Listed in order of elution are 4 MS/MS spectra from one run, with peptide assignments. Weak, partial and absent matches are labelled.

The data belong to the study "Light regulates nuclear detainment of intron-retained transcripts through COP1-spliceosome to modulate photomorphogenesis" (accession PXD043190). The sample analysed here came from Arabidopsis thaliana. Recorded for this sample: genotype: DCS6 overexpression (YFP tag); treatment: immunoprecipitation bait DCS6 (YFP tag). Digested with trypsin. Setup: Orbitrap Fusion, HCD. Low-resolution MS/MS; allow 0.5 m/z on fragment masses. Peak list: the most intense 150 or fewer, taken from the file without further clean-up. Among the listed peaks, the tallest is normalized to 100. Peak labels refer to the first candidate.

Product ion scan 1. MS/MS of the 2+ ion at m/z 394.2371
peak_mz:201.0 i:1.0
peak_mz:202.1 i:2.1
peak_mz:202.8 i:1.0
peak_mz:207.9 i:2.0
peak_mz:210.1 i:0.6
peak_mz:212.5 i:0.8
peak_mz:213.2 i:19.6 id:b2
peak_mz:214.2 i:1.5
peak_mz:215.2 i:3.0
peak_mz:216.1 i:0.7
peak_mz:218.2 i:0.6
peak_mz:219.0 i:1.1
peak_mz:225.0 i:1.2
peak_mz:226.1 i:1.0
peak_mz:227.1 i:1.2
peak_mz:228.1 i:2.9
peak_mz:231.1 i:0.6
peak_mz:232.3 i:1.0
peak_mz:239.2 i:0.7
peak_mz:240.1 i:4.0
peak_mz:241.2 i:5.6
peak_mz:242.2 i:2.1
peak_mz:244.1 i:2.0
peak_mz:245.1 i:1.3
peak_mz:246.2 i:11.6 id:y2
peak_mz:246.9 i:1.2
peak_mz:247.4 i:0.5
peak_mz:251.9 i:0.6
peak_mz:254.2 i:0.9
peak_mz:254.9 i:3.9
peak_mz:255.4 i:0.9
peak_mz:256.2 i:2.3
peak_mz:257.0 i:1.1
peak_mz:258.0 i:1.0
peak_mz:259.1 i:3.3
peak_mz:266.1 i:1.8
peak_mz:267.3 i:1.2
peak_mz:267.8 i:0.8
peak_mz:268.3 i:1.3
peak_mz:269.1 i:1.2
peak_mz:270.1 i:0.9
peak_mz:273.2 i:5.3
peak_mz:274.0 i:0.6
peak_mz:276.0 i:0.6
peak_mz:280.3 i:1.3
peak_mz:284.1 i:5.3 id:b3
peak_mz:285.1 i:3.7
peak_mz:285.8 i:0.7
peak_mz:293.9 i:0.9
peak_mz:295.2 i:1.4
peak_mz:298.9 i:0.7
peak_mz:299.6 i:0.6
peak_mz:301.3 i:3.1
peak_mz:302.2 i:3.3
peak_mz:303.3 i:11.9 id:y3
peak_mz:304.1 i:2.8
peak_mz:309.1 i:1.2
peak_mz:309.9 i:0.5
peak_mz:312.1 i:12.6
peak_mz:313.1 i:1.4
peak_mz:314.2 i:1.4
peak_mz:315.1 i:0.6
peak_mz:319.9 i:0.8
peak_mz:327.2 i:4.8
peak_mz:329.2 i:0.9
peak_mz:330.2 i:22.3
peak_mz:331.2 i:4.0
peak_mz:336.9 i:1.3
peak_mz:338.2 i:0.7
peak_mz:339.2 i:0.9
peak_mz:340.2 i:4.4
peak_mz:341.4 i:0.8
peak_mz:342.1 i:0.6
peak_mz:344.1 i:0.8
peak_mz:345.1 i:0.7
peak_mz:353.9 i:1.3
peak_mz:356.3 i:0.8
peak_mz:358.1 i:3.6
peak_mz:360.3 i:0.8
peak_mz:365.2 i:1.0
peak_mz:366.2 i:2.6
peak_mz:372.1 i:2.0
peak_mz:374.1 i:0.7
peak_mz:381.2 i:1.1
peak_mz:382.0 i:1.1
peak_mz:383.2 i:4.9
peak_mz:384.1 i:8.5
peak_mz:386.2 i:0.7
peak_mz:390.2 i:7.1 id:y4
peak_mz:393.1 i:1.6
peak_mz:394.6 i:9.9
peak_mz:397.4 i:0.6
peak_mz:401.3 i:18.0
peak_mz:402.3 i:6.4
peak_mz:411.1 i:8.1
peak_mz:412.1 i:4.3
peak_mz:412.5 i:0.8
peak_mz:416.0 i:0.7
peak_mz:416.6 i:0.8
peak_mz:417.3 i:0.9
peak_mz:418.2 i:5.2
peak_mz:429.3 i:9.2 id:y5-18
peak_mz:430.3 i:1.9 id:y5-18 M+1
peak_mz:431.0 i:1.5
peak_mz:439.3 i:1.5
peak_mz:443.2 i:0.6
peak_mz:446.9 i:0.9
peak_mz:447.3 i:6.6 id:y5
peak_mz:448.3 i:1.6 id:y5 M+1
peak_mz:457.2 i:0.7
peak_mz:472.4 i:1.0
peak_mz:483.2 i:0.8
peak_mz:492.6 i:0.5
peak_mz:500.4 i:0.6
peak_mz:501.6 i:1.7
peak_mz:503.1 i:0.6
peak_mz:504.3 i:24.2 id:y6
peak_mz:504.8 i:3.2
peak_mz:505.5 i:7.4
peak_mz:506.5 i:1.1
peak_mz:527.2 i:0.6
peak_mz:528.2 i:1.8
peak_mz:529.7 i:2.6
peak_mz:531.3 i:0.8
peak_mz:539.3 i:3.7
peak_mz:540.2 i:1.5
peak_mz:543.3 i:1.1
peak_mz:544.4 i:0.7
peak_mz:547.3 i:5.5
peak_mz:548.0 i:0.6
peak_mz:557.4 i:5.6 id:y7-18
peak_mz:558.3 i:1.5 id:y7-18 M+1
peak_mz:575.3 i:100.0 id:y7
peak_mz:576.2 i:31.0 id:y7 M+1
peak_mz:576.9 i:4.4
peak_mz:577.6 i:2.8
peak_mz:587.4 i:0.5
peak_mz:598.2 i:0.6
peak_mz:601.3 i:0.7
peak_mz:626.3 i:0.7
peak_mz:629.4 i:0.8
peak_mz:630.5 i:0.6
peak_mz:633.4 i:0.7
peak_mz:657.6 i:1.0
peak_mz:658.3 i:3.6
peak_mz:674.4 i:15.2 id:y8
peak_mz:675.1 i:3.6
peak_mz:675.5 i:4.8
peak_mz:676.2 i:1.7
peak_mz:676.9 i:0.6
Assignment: LVAGGSGVK
How sure: 99%

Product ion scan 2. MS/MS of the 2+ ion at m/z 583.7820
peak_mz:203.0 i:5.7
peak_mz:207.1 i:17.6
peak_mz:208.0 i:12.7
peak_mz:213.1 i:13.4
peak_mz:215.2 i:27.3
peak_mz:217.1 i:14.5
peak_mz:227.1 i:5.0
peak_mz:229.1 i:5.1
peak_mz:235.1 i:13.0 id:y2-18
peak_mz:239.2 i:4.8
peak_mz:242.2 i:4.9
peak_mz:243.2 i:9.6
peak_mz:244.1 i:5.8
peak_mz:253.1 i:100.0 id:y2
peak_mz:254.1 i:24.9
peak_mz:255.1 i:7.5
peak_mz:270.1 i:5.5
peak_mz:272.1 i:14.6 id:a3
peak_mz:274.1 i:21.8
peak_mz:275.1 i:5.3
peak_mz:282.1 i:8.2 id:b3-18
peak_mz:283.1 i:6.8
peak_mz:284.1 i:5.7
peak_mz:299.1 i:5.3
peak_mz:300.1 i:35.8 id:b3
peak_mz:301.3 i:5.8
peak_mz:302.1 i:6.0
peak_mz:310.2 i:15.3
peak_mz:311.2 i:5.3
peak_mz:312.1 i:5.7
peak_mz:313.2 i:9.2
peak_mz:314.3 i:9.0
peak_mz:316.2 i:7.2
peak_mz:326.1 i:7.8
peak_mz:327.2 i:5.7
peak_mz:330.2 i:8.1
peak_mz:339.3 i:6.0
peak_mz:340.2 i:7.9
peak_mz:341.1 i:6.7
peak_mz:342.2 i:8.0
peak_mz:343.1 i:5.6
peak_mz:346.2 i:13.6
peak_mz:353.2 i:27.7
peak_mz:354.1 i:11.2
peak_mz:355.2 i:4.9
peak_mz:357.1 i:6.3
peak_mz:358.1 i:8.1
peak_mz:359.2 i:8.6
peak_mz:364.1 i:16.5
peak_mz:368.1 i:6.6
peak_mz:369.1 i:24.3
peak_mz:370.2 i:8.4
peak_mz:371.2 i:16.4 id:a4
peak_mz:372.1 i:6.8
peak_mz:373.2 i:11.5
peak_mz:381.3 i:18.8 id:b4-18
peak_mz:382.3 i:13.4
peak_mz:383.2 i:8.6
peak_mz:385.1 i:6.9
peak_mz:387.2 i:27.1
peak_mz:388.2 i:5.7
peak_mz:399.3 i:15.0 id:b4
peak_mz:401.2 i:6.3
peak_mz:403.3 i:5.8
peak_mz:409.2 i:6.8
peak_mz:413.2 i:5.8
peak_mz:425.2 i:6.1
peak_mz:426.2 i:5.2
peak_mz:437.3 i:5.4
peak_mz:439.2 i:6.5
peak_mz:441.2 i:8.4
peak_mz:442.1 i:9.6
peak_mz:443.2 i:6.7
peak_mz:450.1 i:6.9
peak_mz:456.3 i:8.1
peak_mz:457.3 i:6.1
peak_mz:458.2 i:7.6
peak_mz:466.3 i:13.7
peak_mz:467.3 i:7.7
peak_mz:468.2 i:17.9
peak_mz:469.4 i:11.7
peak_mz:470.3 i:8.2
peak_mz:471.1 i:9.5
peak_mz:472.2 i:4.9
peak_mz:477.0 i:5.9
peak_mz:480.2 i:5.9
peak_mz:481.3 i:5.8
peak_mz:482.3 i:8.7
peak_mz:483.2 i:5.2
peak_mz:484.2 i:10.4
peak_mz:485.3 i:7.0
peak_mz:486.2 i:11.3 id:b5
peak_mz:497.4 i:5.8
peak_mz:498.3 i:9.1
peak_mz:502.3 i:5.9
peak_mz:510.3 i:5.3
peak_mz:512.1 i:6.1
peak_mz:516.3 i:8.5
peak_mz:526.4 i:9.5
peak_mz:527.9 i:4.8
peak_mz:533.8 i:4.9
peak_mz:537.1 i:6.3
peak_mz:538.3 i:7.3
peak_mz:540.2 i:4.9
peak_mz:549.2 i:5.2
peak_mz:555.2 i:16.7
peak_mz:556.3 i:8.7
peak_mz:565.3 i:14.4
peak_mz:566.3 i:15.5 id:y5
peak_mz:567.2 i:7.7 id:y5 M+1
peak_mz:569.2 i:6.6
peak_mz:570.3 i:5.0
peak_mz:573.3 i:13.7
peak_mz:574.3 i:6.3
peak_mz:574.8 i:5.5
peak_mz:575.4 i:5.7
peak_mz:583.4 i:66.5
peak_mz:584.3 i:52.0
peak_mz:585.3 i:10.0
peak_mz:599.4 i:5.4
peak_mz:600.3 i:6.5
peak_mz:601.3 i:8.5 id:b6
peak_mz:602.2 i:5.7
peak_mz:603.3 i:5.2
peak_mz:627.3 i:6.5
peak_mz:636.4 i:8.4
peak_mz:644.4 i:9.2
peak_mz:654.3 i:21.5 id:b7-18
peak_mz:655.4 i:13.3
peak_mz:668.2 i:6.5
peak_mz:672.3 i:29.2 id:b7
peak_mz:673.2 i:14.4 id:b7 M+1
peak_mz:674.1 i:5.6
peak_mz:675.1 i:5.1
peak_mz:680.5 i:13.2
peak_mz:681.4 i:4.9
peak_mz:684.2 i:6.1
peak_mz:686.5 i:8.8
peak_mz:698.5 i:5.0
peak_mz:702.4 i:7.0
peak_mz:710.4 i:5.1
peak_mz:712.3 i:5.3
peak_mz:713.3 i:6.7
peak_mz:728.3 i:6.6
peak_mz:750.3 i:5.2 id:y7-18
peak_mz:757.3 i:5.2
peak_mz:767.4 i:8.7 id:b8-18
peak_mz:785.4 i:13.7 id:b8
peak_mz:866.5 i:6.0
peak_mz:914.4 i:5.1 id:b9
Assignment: EGLVSDAIESF
How sure: 99%

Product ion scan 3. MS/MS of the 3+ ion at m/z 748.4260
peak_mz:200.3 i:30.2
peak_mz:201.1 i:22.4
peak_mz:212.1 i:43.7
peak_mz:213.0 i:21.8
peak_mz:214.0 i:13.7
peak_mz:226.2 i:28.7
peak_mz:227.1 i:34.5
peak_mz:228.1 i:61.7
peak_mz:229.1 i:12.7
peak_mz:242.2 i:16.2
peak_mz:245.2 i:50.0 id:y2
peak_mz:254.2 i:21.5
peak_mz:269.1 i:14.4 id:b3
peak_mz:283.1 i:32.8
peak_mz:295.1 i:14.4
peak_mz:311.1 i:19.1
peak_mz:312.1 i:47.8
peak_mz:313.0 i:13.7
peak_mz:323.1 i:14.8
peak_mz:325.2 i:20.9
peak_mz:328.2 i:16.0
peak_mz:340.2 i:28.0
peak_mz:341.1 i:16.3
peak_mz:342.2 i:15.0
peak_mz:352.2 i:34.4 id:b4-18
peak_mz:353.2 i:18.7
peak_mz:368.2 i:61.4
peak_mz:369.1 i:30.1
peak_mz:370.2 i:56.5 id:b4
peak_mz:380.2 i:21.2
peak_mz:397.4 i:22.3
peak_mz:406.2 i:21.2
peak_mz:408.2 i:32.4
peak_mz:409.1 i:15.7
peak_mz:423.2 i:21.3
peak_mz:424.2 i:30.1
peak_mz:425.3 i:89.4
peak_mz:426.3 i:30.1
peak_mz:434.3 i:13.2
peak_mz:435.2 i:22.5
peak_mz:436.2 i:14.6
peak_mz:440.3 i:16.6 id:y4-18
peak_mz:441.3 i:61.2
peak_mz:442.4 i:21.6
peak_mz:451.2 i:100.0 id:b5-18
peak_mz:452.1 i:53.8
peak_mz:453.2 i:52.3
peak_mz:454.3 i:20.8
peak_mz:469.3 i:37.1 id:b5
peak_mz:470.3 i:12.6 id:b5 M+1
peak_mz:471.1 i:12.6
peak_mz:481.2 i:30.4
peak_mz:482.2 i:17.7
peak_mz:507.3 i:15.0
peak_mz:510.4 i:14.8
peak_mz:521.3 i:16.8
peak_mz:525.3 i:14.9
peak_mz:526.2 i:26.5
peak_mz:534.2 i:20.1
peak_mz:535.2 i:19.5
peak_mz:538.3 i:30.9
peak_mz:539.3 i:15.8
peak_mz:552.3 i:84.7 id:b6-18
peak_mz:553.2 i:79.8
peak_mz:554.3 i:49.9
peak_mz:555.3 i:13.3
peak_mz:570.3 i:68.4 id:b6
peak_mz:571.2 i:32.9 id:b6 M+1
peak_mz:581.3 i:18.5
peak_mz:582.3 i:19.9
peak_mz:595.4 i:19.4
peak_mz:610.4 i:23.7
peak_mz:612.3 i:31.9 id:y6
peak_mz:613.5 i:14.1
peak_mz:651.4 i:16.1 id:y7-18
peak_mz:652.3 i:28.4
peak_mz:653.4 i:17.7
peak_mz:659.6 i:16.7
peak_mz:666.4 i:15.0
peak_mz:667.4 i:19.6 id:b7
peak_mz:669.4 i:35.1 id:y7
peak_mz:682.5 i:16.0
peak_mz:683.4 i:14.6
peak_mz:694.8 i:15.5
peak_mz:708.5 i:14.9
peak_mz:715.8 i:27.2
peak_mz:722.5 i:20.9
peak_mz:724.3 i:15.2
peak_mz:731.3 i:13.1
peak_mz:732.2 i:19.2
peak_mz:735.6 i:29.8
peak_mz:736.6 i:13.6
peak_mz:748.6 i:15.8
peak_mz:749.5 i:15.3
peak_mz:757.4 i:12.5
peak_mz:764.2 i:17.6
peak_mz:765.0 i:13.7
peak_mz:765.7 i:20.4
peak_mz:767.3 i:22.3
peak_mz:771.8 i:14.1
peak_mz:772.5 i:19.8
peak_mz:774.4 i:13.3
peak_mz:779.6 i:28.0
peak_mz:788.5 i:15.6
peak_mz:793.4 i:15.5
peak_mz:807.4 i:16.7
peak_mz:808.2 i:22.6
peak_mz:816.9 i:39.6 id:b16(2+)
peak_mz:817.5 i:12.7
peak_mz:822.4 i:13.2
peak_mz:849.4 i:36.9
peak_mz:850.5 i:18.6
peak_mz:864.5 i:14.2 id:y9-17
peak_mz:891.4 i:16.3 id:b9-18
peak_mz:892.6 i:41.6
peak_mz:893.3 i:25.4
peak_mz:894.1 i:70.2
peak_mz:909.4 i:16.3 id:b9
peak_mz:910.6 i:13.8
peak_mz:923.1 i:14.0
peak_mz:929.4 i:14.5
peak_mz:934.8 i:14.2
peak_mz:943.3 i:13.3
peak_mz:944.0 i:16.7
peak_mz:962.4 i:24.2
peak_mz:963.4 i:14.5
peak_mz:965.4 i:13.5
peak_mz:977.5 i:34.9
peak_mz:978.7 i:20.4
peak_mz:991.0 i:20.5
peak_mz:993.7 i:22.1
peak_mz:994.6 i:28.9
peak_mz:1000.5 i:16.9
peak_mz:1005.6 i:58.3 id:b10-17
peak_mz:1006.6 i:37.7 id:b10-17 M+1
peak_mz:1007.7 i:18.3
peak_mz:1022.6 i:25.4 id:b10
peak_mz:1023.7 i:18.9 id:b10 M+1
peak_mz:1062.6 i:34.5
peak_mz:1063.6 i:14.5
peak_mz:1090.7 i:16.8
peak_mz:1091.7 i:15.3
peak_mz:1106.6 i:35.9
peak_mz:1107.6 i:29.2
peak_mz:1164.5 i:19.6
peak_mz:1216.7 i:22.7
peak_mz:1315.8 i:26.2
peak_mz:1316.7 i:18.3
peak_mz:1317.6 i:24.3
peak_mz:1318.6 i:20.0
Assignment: GPNTVTPEILKPDVIGPGVNIL
How sure: 90%

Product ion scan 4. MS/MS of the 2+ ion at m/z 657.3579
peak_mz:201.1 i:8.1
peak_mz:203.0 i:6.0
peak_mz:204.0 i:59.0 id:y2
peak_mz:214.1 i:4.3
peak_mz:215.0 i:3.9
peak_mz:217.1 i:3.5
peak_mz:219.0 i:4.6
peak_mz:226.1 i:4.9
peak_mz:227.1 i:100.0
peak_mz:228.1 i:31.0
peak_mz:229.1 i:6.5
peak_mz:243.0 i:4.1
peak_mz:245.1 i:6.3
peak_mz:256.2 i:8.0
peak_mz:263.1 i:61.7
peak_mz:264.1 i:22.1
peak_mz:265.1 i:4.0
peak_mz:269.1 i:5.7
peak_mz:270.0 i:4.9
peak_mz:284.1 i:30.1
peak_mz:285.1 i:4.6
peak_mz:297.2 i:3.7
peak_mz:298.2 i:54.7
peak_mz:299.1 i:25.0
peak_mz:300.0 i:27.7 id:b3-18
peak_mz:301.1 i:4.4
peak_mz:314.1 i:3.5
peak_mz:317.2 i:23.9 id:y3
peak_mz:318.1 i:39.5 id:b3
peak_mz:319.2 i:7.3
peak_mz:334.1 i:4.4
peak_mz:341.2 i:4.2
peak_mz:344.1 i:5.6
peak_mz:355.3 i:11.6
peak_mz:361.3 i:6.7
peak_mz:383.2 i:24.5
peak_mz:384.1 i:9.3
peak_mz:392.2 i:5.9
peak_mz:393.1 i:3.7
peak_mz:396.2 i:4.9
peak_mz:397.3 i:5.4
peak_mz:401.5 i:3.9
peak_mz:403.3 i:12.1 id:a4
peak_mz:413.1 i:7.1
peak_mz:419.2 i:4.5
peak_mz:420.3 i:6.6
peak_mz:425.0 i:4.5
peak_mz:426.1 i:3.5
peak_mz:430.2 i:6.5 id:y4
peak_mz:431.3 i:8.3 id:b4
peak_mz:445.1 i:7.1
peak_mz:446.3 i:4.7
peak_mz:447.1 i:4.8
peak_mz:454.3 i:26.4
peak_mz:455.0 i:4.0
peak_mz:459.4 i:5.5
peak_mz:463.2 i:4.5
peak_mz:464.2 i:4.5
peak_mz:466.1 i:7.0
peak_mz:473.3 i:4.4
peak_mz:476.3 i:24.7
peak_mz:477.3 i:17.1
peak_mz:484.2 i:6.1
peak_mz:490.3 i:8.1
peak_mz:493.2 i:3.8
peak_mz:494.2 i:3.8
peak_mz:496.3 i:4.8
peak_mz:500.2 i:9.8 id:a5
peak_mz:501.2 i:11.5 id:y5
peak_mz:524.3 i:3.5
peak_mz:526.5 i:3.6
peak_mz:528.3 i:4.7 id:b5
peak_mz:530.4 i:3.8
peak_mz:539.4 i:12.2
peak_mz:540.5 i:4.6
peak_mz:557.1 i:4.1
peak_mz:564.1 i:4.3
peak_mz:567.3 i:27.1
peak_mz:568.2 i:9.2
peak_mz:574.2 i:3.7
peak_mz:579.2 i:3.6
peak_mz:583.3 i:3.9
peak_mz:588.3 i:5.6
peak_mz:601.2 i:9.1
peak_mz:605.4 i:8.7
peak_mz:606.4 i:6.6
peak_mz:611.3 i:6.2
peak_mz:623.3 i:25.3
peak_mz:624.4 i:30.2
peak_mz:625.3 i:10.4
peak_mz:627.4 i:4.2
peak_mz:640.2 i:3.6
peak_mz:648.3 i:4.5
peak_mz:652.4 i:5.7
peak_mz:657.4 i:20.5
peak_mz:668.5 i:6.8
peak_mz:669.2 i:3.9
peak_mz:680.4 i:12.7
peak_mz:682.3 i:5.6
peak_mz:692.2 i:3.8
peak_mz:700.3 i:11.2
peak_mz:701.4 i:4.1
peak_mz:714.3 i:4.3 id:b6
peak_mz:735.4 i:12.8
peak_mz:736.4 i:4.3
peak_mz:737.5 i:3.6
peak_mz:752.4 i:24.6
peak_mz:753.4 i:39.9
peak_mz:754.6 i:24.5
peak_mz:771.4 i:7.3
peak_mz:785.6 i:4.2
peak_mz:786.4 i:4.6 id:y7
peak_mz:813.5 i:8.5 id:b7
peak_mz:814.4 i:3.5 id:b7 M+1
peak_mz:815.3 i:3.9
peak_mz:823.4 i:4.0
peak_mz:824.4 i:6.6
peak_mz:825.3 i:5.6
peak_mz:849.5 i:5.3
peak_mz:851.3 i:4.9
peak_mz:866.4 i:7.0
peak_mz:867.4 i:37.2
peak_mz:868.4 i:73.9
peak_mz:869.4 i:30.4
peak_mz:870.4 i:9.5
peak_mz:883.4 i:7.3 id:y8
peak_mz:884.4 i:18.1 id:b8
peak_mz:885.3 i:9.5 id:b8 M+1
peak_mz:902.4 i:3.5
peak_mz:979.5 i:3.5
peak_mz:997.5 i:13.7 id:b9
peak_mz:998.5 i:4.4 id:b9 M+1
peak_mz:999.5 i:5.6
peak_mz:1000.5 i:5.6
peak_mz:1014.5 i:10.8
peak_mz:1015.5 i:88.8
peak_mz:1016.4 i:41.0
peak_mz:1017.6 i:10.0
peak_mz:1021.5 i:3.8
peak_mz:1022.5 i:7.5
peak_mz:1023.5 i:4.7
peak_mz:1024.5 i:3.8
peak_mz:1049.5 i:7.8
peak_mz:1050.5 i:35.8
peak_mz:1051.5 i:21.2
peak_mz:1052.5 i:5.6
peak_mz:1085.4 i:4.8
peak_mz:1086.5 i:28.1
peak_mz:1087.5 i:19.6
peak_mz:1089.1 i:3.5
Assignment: TTDIPWVALIGQ
How sure: 75%
Alternative assignments: something unlisted (prob. 25%)